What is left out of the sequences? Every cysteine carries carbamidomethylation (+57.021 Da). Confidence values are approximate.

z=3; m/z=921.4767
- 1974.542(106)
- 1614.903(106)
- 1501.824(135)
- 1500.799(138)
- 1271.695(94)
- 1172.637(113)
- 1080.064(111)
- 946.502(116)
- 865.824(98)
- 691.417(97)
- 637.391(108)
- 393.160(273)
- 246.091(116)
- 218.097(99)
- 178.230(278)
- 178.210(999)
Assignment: NMFLVGEGDSVITQVLNK(+114.04)SLAEQR
Confidence: 60%
Other possibilities: another sequence or form (confidence 40%)
Measured neutral mass: 2761.408 Da
Fragment annotation:
* 393.160 = b3
* 1500.799 = y12
* 246.091 = b2
* 1172.637 = y9
* 218.097 = a2
* 1271.695 = y10

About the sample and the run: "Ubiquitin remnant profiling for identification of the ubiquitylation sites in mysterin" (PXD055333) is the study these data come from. Species sampled: Homo sapiens. The peptides come from proteins digested with trypsin. Which instrument and fragmentation? Orbitrap Fusion Lumos and HCD.